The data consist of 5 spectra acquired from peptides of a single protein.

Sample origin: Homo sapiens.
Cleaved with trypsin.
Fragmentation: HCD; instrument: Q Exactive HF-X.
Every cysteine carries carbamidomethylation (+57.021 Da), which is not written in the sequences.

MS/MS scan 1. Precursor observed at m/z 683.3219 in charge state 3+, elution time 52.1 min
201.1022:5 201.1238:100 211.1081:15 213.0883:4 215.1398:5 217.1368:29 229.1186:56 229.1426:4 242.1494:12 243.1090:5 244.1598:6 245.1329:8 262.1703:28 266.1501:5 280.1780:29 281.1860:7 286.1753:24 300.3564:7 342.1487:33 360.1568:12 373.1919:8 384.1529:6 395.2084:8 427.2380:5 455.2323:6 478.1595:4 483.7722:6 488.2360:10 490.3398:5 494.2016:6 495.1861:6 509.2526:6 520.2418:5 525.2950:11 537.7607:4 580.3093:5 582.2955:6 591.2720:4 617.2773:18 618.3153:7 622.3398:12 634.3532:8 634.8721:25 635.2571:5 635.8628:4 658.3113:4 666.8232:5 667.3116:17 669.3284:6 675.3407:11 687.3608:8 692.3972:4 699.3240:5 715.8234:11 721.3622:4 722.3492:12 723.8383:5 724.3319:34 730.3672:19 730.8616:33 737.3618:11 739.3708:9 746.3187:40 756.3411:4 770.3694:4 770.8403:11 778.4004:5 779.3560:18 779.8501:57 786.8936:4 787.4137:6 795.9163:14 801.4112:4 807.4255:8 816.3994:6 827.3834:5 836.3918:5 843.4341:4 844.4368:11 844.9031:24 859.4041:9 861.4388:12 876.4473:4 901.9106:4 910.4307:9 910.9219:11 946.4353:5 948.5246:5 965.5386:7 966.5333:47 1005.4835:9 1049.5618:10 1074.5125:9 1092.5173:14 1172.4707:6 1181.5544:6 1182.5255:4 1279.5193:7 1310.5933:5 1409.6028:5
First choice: EVMLQNGET[Phospho]PK[Label:2H(4)]DLNDEK[Label:2H(4)]
Certainty: 99%
Identified fragments:
m/z 201.1238: a2+
m/z 211.1081: b2-H2O+
m/z 217.1368: int(ML-CO)
m/z 229.1186: b2+
m/z 242.1494: int(LQ)
m/z 243.1090: int(QN)
m/z 245.1329: int(ML)
m/z 262.1703: y2-H2O+
m/z 280.1780: y2+
m/z 342.1487: b3-H2O+
m/z 360.1568: b3+
m/z 373.1919: int(MLQ)
m/z 395.2084: y3+
m/z 455.2323: b4-H2O+
m/z 483.7722: y8++
m/z 509.2526: y4+
m/z 525.2950: y9-H3PO4++
m/z 618.3153: y11-H3PO4++
m/z 622.3398: y5+
m/z 658.3113: y11-H2O++
m/z 667.3116: y11++
m/z 675.3407: y12-H3PO4++
m/z 687.3608: int(PK[Label:2H(4)]DLND)
m/z 715.8234: y12-NH3++
m/z 721.3622: b13-H3PO4++
m/z 724.3319: y12++
m/z 737.3618: y6+
m/z 739.3708: y13-H3PO4++
m/z 770.3694: b13++
m/z 778.4004: b14-H3PO4++
m/z 779.3560: y13-H2O++
m/z 779.8501: y13-NH3++
m/z 795.9163: y14-H3PO4++
m/z 827.3834: b14++
m/z 836.3918: y14-NH3++
m/z 844.9031: y14++
m/z 861.4388: y15-H3PO4++
m/z 901.9106: y15-NH3++
m/z 910.4307: y15++
m/z 948.5246: y8-H2O+
m/z 966.5333: y8+
m/z 1049.5618: y9-H3PO4+
m/z 1409.6028: b12-NH3+

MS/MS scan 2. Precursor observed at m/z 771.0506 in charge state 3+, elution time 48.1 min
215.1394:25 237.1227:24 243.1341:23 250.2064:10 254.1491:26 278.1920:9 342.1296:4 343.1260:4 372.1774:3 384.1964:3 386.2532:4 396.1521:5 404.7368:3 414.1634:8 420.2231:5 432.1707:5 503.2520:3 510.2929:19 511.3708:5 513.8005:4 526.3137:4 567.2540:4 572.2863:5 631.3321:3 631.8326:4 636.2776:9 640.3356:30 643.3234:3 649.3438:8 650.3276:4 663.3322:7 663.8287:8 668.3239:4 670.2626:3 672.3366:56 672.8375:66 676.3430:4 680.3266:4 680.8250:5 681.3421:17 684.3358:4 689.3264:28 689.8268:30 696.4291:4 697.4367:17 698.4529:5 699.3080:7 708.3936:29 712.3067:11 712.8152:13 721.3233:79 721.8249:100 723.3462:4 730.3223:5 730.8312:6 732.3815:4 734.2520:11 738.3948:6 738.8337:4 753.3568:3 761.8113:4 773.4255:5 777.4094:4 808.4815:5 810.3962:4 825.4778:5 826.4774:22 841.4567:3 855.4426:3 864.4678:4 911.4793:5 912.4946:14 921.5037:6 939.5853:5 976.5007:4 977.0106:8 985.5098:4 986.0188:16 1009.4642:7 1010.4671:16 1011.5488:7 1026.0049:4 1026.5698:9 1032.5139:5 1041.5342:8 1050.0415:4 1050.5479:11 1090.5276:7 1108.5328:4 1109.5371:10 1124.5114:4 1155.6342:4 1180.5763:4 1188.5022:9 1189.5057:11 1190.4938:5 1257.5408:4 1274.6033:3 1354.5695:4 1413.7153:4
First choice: IEENS[Phospho]LK[Label:2H(4)]EEESIEGEK[Label:2H(4)]EVK[Label:2H(4)]
Certainty: 99%
Identified fragments:
m/z 215.1394: a2+
m/z 243.1341: b2+
m/z 250.2064: y2+
m/z 372.1774: b3+
m/z 404.7368: y7-H2O++
m/z 511.3708: y4+
m/z 513.8005: y9++
m/z 668.3239: b6-H3PO4+
m/z 697.4367: y6+
m/z 738.3948: prec-H3PO4+++
m/z 773.4255: y13++
m/z 826.4774: y7+
m/z 921.5037: y16-H3PO4++
m/z 986.0188: y17-H3PO4++
m/z 1009.4642: b8-H2O+
m/z 1026.0049: y17-H2O++
m/z 1050.5479: y18-H3PO4++
m/z 1090.5276: y18-H2O++
m/z 1155.6342: y10+
m/z 1274.6033: b11-H3PO4+
m/z 1354.5695: b11-H2O+
m/z 1413.7153: y12+

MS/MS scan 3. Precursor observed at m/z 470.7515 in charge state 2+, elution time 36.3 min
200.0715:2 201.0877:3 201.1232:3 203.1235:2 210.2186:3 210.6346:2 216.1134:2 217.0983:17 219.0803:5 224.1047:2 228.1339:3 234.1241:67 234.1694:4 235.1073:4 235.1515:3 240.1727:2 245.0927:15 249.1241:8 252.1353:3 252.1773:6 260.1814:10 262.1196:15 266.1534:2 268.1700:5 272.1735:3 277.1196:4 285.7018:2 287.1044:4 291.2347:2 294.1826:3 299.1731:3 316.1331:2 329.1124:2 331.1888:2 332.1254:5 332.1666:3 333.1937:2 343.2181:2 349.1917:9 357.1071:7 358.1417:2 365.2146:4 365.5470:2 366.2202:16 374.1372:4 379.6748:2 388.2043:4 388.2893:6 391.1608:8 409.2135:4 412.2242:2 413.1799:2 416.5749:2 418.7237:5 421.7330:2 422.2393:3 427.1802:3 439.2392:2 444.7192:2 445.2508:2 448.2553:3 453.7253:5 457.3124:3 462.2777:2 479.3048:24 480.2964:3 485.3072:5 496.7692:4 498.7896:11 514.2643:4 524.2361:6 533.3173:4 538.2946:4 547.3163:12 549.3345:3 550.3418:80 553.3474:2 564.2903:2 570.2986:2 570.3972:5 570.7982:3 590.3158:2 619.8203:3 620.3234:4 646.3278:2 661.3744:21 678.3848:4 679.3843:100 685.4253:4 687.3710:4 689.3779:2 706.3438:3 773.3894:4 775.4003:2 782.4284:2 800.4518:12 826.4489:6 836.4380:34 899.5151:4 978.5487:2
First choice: NFEALNAR[Label:13C(6)]
Certainty: 99%
Identified fragments:
m/z 201.0877: int(EA)
m/z 228.1339: int(LN)
m/z 234.1241: a2+
m/z 235.1515: y2-NH3+
m/z 245.0927: b2-NH3+
m/z 249.1241: int(FE-CO)
m/z 252.1773: y2+
m/z 262.1196: b2+
m/z 277.1196: int(FE)
m/z 299.1731: int(ALN)
m/z 331.1888: y6-H2O++
m/z 349.1917: y3-NH3+
m/z 366.2202: y3+
m/z 374.1372: b3-NH3+
m/z 391.1608: b3+
m/z 462.2777: y4-NH3+
m/z 479.3048: y4+
m/z 533.3173: y5-NH3+
m/z 550.3418: y5+
m/z 661.3744: y6-H2O+
m/z 679.3843: y6+
m/z 826.4489: y7+

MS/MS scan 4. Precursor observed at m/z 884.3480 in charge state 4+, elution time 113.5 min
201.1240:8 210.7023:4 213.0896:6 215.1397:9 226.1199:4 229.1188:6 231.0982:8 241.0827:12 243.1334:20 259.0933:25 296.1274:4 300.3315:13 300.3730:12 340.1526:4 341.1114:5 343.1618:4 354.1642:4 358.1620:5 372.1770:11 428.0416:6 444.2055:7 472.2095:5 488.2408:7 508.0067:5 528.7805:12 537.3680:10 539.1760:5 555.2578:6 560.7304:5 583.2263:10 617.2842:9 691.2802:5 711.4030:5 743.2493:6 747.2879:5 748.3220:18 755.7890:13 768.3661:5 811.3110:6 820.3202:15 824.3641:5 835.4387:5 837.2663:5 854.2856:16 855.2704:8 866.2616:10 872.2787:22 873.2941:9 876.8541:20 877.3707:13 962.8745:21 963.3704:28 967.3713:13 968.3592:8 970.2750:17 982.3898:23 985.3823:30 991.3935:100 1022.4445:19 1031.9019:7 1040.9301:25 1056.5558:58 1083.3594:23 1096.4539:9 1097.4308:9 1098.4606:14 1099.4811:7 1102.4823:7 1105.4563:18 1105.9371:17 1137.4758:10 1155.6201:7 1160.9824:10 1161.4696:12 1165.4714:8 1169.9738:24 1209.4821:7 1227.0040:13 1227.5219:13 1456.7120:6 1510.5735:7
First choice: EDNS[Phospho]EGEEILEEVGGDLEEEDDHHMEFCR[Label:13C(6)]
Certainty: 99%
Identified fragments:
m/z 201.1240: int(EV-CO)
m/z 215.1397: int(EI-CO)
m/z 229.1188: int(EV)
m/z 231.0982: int(EE-CO)
m/z 241.0827: int(EE-H2O)
m/z 243.1334: int(EI)
m/z 259.0933: int(EE)
m/z 340.1526: int(EEV-H2O)
m/z 341.1114: b3-H2O+
m/z 343.1618: int(EVGG)
m/z 358.1620: int(EEV)
m/z 372.1770: int(EEI)
m/z 488.2408: y3+
m/z 560.7304: y8-NH3++
m/z 617.2842: y4+
m/z 691.2802: y10++
m/z 743.2493: b7-H3PO4+
m/z 747.2879: y11-NH3++
m/z 748.3220: y5+
m/z 755.7890: y11++
m/z 811.3110: y12-H2O++
m/z 820.3202: y12++
m/z 872.2787: b8-H3PO4+
m/z 876.8541: y13++
m/z 962.8745: y15++
m/z 963.3704: y15++ iso1
m/z 970.2750: b8+
m/z 982.3898: y16-H2O++
m/z 985.3823: b9-H3PO4+
m/z 991.3935: y16++
m/z 1022.4445: y7+
m/z 1040.9301: y17++
m/z 1083.3594: b9+
m/z 1096.4539: y18-H2O++
m/z 1097.4308: y27+++
m/z 1098.4606: b10-H3PO4+
m/z 1105.4563: y18++
m/z 1137.4758: y8+
m/z 1160.9824: y19-H2O++
m/z 1161.4696: y19-NH3++
m/z 1169.9738: y19++
m/z 1227.5219: b11-H3PO4+
m/z 1510.5735: y11+

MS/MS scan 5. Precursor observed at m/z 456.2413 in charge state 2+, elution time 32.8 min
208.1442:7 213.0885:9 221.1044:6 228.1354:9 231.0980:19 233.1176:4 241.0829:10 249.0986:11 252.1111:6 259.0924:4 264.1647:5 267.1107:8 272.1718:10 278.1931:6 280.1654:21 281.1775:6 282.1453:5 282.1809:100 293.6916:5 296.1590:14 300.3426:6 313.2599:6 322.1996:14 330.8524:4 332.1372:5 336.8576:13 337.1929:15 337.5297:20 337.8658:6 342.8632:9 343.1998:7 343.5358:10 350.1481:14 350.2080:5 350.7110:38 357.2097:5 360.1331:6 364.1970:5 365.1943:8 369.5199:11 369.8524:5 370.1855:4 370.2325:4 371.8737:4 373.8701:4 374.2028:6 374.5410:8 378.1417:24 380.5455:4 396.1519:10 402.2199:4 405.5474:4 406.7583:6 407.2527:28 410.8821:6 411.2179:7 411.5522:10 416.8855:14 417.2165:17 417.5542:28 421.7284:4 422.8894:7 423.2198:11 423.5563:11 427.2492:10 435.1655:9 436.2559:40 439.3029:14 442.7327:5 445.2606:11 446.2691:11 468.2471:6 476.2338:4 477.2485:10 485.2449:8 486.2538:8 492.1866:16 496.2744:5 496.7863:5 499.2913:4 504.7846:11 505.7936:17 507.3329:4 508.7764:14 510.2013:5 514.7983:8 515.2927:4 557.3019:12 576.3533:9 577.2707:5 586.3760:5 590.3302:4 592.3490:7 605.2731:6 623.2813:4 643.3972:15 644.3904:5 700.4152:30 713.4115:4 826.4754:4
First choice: LGGFGS[Phospho]K[Label:2H(4)]R[Label:13C(6)]
Certainty: 99%
Identified fragments:
m/z 228.1354: b3+
m/z 293.6916: y5-H3PO4++
m/z 313.2599: y2+
m/z 322.1996: y6-H3PO4++
m/z 350.7110: y7-H3PO4++
m/z 407.2527: prec-H3PO4++
m/z 439.3029: y4-H3PO4+
m/z 586.3760: y5-H3PO4+
m/z 643.3972: y6-H3PO4+
m/z 700.4152: y7-H3PO4+

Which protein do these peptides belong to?
Chromodomain-helicase-DNA-binding protein 4 (CHD4, Q14839).